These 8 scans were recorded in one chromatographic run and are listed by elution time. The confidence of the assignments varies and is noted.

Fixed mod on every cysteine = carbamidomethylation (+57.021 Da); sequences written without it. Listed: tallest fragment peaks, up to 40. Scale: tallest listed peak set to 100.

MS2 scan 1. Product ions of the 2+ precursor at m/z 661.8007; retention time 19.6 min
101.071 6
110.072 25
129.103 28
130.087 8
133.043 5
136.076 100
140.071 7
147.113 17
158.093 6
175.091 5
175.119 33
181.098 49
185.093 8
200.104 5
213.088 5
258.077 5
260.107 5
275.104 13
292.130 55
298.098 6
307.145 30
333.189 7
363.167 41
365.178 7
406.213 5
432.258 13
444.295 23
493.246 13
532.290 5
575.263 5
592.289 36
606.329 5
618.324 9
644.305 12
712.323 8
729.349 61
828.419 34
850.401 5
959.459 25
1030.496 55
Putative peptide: YQAMVHCGSIR via the M+1 peak
Certainty: 0.90
Formula: C55H88N18O16S2
Explained intensity: 68%
Bond coverage: 7 of 10
Protein match: GTP-binding protein 1 (GTPBP1, O00178)
Species: Homo sapiens
Residues the ladder does not order: Y1-Q2, G8-I10
Explained peaks:
136.076 → Imm-Y
729.349 → y6
292.130 → b2
1030.496 → y9
363.167 → b3
592.289 → y5
828.419 → y7
175.119 → y1
959.459 → y8
110.072 → Imm-H
432.258 → y4
275.104 → b2-NH3
712.323 → b6-H2O
365.178 → y6^2+
298.098 → HC internal
158.093 → y1-NH3
101.071 → Imm-Q
133.043 → Imm-C(cam)
200.104 → QA internal
575.263 → b5-H2O

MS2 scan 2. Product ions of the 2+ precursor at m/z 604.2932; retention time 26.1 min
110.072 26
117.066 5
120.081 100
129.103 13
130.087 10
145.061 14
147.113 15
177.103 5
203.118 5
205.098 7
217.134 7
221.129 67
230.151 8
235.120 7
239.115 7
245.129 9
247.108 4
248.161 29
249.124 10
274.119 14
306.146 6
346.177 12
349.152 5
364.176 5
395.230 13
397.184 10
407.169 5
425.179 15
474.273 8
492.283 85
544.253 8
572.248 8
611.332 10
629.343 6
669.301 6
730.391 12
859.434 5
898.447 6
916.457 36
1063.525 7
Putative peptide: (carb)-TFGETHPFTK
Certainty: 0.99
Formula: C55H78N14O17
Mass error: +4.1 ppm
Explained intensity: 91%
Bond coverage: 9 of 9
Protein match: Leukotriene A-4 hydrolase (LTA4H, P09960)
Species: Homo sapiens
Residues the ladder does not order: none
Explained peaks:
120.081 → Imm-F
492.283 → y4
221.129 → FT-CO internal
916.457 → y8
248.161 → y2
110.072 → Imm-H
425.179 → GETH internal
147.113 → y1
274.119 → b2-H2O
145.061 → b1
129.103 → y1-H2O
395.230 → y3
346.177 → PFT internal
730.391 → y6
611.332 → y5-H2O
130.087 → y1-NH3
249.124 → FT internal
245.129 → PF internal
230.151 → y2-H2O
474.273 → y4-H2O
205.098 → FG internal
239.115 → TH internal
1063.525 → y9
235.120 → HP internal
217.134 → PF-CO internal
629.343 → y5
898.447 → y8-H2O
859.434 → y7
177.103 → FG-CO internal
117.066 → a1
349.152 → b3

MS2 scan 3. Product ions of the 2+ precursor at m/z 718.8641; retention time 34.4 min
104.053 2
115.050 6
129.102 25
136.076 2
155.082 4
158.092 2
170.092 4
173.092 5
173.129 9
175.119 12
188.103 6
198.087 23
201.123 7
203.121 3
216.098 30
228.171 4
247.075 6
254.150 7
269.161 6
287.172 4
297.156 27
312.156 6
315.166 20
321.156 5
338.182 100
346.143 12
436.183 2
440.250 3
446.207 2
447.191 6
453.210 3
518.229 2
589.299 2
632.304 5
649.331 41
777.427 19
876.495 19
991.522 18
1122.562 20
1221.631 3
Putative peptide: (carb)-ATVMDVKPVDYR
Certainty: 0.99
Formula: C62H101N17O20S
Mass error: +0.5 ppm
Explained intensity: 88%
Bond coverage: 10 of 11
Protein match: Replication protein A 70 kDa DNA-binding subunit (RPA1, P27694)
Species: Homo sapiens
Residues the ladder does not order: P8-V9
Explained peaks:
338.182 → y2
649.331 → y5
216.098 → b2
297.156 → b3-H2O
198.087 → b2-H2O
315.166 → b3
1122.562 → y9
777.427 → y6
876.495 → y7
991.522 → y8
175.119 → y1
346.143 → VMD internal
173.129 → TV-CO internal
201.123 → TV internal
247.075 → MD internal
447.191 → TVMD internal
312.156 → PVD internal
115.050 → b1
188.103 → a2
321.156 → y2-NH3
632.304 → y5-NH3
287.172 → a3
228.171 → VK internal
440.250 → DVKP internal
1221.631 → y10
453.210 → y3
136.076 → Imm-Y
446.207 → b4
158.092 → y1-NH3
436.183 → y3-NH3
104.053 → Imm-M

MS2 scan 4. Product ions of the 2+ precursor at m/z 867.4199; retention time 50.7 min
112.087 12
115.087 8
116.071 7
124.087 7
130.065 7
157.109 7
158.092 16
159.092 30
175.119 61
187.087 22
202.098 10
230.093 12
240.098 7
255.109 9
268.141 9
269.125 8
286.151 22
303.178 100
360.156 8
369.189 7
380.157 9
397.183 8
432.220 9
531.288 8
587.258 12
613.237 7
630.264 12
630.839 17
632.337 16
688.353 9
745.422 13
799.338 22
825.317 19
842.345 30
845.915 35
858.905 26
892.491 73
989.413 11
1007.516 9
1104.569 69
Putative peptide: (carb)-WEDRPDFLTVEQR
Certainty: 0.99
Formula: C76H112N22O25
Mass error: +4.8 ppm
Explained intensity: 78%
Bond coverage: 12 of 12
Protein match: Tyrosine-protein kinase ZAP-70 (ZAP70, P43403)
Species: Homo sapiens
Residues the ladder does not order: none
Explained peaks:
303.178 → y2
892.491 → y7
1104.569 → y9
175.119 → y1
159.092 → Imm-W
842.345 → b6
858.905 → precursor-NH3^2+
286.151 → y2-NH3
825.317 → b6-NH3
630.839 → y10^2+
158.092 → y1-NH3
632.337 → y5
745.422 → y6
630.264 → b4
112.087 → Imm-R-NH3
230.093 → b1
989.413 → b7
202.098 → a1
688.353 → y11^2+
432.220 → y3
1007.516 → y8
360.156 → PDF internal
531.288 → y4
613.237 → b4-NH3
369.189 → DRP internal
157.109 → y1-H2O

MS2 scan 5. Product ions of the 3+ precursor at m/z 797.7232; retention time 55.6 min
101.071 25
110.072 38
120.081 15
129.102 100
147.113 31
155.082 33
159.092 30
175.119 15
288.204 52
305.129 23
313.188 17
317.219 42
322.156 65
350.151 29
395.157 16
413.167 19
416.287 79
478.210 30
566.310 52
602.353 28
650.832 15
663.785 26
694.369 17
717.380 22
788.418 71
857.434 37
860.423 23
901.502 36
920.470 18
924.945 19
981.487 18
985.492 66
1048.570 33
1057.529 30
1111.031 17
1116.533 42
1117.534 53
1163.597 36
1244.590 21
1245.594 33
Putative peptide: (carb)-KEELEGQSFHDFIADADVGLK
Certainty: 0.99
Formula: C105H159N27O37
Mass error: +3.7 ppm
Explained intensity: 49%
Bond coverage: 13 of 20
Protein match: GTPase IMAP family member 7 (GIMAP7, Q8NHV1)
Species: Homo sapiens
Residues the ladder does not order: K1-E3, G6-F9, A16-D17, G19-L20
Explained peaks:
129.102 → y1-H2O
416.287 → y4
788.418 → y8
317.219 → y3
110.072 → Imm-H
1163.597 → y11
901.502 → y9
1048.570 → y10
147.113 → y1
602.353 → y6
663.785 → b11-NH3^2+
101.071 → Imm-Q
860.423 → y16^2+
717.380 → y7
413.167 → b3-NH3
924.945 → y17^2+
981.487 → y18^2+
120.081 → Imm-F
650.832 → y12^2+

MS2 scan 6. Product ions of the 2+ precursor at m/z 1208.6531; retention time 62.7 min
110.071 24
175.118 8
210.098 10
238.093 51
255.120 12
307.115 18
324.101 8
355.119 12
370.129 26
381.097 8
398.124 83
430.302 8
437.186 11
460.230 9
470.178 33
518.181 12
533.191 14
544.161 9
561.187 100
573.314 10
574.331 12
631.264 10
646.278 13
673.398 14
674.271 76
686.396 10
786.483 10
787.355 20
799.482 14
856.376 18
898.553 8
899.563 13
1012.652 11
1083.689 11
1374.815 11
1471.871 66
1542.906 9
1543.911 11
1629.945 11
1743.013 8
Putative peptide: (carb)-GHCYLLSAPGPHALLLVTQLGR
Certainty: 0.99
Formula: C108H174N32O29S
Mass error: +2.9 ppm
Explained intensity: 81%
Bond coverage: 15 of 21
Protein match: GTPase IMAP family member 1 (GIMAP1, Q8WWP7)
Species: Homo sapiens
Residues the ladder does not order: G1-H2, G10-H12, T18-G21
Explained peaks:
561.187 → b4
398.124 → b3
674.271 → b5
1471.871 → y14
238.093 → b2
370.129 → a3
110.071 → Imm-H
787.355 → b6
856.376 → b7-H2O
533.191 → a4
673.398 → y6
899.563 → y8
646.278 → a5
574.331 → y5
1543.911 → y15 isotope
1012.652 → y9
1083.689 → y10
1629.945 → y16
1374.815 → y13
437.186 → CYL internal
786.483 → y7
210.098 → a2
573.314 → PGPHAL internal
1542.906 → y15
460.230 → PGPHA internal
175.118 → y1
1743.013 → y17
324.101 → CY internal

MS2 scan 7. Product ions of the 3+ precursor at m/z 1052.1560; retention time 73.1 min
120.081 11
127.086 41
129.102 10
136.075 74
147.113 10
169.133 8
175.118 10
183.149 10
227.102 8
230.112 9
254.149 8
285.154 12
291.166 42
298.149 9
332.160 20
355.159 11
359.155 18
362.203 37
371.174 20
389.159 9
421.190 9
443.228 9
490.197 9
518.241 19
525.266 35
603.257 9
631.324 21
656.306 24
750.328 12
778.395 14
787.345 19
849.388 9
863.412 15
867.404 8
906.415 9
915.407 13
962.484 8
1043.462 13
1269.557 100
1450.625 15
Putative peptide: VSYPLCFIFSSPVGCK(carb)PEQQMMYAGSK
Certainty: 0.75
Competing matches: (carb)-VSYPLCFIFSSPVGCKPEQQMMYAGSK [0.15]
The fragments leave the site open.
Explained peaks under the best match:
1269.557 → y11
136.075 → Imm-Y
291.166 → y3
362.203 → y4
525.266 → y5
656.306 → y6
631.324 → PLCFI internal
332.160 → b3-H2O
371.174 → PLC internal
518.241 → PLCF internal
787.345 → y7
778.395 → PLCFIF internal
1043.462 → y9
915.407 → y8
120.081 → Imm-F
355.159 → PEQ internal
147.113 → y1
129.102 → y1-H2O
389.159 → GCK(carb) internal
421.190 → LCF internal
849.388 → b7-H2O
962.484 → b8-H2O
867.404 → b7
227.102 → PE internal
254.149 → PVG internal

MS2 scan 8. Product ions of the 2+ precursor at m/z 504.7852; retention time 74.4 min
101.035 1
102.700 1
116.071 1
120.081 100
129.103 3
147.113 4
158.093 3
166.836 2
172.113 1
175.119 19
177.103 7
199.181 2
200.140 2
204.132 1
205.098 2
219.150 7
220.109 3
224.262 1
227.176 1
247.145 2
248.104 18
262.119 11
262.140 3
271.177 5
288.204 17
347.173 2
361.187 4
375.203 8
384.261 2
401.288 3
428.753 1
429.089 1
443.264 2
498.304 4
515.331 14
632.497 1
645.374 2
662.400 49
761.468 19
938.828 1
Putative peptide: (carb)-GFVFNLIR
Certainty: 0.99
Formula: C48H73N13O11
Mass error: +0.6 ppm
Explained intensity: 89%
Bond coverage: 7 of 7
Protein match: Dedicator of cytokinesis protein 8 (DOCK8, Q8NF50)
Species: Homo sapiens
Residues the ladder does not order: none
Explained peaks:
120.081 → Imm-F
662.400 → y5
761.468 → y6
175.119 → y1
248.104 → b2
288.204 → y2
515.331 → y4
262.119 → FN internal
375.203 → FNL internal
219.150 → FV-CO internal
271.177 → y2-NH3
498.304 → y4-NH3
361.187 → VFN internal
220.109 → a2
401.288 → y3
158.093 → y1-NH3
645.374 → y5-NH3
384.261 → y3-NH3
247.145 → FV internal
347.173 → b3
199.181 → LI-CO internal
101.035 → b1
227.176 → LI internal

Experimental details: Organism(s): Homo sapiens. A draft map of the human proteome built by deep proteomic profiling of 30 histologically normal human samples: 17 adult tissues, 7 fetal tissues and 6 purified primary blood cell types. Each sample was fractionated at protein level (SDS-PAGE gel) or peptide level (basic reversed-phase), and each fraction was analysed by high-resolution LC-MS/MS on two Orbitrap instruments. Sample conditions: clinical group: histologically normal; time: adult; material: CD4+ T cells; extract: basic reversed-phase peptide fractionation; method: basic reversed-phase fractionation, LTQ Orbitrap Velos; fraction: 03. Protease used: trypsin. How were the ions fragmented? By HCD.